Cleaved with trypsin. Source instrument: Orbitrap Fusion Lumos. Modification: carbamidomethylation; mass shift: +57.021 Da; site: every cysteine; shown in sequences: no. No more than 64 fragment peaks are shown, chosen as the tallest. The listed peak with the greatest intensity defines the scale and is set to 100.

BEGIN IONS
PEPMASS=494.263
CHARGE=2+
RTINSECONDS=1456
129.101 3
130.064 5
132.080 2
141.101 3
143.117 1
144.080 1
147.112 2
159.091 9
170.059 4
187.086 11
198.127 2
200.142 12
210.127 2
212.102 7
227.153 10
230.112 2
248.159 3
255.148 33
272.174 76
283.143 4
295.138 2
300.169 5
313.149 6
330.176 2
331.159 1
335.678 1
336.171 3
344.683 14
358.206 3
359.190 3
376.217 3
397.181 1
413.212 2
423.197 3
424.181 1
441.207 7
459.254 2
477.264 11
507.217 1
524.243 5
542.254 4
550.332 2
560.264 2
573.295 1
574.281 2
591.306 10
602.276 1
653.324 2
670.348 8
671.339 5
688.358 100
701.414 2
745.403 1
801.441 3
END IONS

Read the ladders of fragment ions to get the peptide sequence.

Precursor m/z 494.263, charge 2+, neutral mass 986.511 Da.

From a start of water plus a proton (19.018), the y ions read from the C-terminal end:
y1 147.112: +128.094 = K
y2 248.159: +101.047 = T
y3 376.217: +128.058 = Q
y4 477.264: +101.047 = T
y5 591.306: +114.042 = N
y6 688.358: +97.052 = P
y7 801.441: +113.083 = L/I
Intact peptide (MH+) less the final y ion: 186.08 = W

Sequence matched: WIPNTQTK (theoretical mass 986.519 Da). The masses do not tell L from I, so that choice is not read from the ladders.

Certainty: 99%
What each peak is:
129.101: y1-H2O
147.112: y1
159.091: imm(W)
212.102: int PN
230.112: int TQ
248.159: y2
272.174: a2
295.138: int PNT-H2O
300.169: b2
313.149: int PNT
331.159: int TQT
335.678: y6-H2O++
336.171: y6-NH3++
344.683: y6++
358.206: y3-H2O
359.190: y3-NH3
376.217: y3
441.207: int PNTQ
459.254: y4-H2O
477.264: y4
542.254: int PNTQT
573.295: y5-H2O
574.281: y5-NH3
591.306: y5
670.348: y6-H2O
671.339: y6-NH3
688.358: y6
801.441: y7